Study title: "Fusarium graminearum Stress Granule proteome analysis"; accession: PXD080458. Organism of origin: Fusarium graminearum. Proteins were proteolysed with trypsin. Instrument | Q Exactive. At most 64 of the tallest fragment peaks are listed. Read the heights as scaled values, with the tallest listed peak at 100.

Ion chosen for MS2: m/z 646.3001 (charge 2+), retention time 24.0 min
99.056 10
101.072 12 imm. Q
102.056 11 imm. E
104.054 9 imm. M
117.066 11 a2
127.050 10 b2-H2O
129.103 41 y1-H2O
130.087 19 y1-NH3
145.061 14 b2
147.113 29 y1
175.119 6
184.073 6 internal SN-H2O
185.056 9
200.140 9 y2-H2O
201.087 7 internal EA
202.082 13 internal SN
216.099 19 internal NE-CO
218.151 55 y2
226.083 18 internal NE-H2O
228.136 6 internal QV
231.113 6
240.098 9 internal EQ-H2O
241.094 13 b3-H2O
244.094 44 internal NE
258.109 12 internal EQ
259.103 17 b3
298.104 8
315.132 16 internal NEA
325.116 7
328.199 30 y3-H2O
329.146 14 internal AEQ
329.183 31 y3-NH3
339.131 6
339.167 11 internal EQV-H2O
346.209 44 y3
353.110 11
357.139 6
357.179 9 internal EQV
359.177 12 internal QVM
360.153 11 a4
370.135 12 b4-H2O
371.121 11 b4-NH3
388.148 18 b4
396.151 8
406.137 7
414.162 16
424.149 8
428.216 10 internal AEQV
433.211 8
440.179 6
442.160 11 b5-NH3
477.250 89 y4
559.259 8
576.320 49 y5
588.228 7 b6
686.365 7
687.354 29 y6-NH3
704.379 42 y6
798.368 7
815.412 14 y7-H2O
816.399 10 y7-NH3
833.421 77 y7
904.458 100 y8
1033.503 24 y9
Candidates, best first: {"GSNEAEQVMQAK": 0.99}
Mods: none
Monoisotopic mass: 1290.5874 Da
Share of listed intensity explained: 88%
Backbone bonds with an ion: 10 of 11
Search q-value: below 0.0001
Observed mass: 1290.586 Da
Residues the ladder does not order: G1-S2